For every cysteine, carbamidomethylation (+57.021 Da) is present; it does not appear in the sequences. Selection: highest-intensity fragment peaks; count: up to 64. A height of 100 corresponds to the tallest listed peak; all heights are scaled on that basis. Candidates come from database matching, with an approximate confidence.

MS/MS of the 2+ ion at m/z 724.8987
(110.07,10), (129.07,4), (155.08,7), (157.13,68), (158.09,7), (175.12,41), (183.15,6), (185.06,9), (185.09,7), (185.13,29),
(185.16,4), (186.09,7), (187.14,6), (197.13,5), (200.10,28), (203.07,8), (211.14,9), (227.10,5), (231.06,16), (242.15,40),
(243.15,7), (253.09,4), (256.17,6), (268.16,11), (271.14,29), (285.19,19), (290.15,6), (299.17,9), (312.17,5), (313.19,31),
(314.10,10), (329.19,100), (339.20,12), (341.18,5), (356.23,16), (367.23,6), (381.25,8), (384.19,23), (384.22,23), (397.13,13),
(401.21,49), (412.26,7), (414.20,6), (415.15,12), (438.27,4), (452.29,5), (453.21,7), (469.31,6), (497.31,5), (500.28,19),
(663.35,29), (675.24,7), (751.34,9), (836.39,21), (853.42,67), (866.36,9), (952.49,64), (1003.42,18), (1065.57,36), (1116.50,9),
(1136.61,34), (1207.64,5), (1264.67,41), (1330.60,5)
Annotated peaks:
129.07,int GA
157.13,a2
158.09,y1-NH3
175.12,y1
185.13,b2
197.13,int VP
200.10,int GAA
227.10,int PE
242.15,b3
256.17,int AAL
285.19,a4
290.15,int VW[Trp->Kynurenin]
313.19,b4
356.23,a5
384.19,y3-NH3
384.22,b5
401.21,y3
453.21,int VW[Trp->Kynurenin]Y
469.31,a6
497.31,b6
500.28,y4
663.35,y5
836.39,y6-NH3
853.42,y6
952.49,y7
1065.57,y8
1136.61,y9
1207.64,y10
1264.67,y11
Hits:
#1 AIGAALVW[Trp->Kynurenin]YVPER: high, 90%
PTMs: oxidation to kynurenine on W8; Molecular formula: C68H105N17O18; Monoisotopic mass: 1447.7823 Da; Mass error: +0.3 ppm; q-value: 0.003; Stretches of unproven order: A1-I2, P11-E12

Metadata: Organisms in this study: Spodoptera frugiperda and Trichoplusia ni. The sample: strain: Sf21; material: cells; extract: tryptic peptides, high pH reversed-phase prefractionated; method: MaxQuant Andromeda peak list, HCD FTMS. Protease used: trypsin. These are deconvoluted peaks, so an ion of higher charge, the precursor included, can appear at its 1+ m/z.